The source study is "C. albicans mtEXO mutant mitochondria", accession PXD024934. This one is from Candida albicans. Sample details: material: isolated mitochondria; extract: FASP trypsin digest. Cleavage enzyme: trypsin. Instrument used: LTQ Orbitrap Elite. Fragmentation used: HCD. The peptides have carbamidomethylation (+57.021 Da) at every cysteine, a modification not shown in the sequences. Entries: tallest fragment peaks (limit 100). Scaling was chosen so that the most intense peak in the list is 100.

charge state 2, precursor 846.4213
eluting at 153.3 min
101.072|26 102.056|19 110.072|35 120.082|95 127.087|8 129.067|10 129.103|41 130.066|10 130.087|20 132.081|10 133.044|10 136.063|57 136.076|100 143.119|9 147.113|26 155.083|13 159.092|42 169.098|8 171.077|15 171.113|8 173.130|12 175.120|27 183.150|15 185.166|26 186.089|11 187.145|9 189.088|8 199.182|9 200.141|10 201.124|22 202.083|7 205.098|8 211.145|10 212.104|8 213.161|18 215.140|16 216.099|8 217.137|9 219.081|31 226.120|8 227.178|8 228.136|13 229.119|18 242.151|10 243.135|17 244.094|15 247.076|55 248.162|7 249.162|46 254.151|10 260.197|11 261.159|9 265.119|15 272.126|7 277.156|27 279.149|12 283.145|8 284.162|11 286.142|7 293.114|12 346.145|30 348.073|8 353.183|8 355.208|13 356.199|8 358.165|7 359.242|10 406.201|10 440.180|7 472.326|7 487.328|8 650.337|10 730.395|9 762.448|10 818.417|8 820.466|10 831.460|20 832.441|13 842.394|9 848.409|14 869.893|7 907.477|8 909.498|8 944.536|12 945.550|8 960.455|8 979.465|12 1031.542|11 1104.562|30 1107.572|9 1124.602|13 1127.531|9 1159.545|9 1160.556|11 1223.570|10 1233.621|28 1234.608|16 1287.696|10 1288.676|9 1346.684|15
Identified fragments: 175.120: y1 +R, 359.242: y3 +LA, 472.326: y4 +I, 831.460: y7 +NNM, 944.536: y8 +I, 1104.562: y9 +C, 1233.621: y10 +E, 1346.684: y11 +L, 247.076: b2 +DM, 346.145: b3 +V, 219.081: a2, 102.056: imm(E), 133.044: imm(C(cam))
Possible sequences: {"DMVLECINNMILAR": "near certain"}
Error: +4.5 ppm
Bonds covered: 9 of 13
Organism: Candida albicans
Neutral mass: 1690.828 Da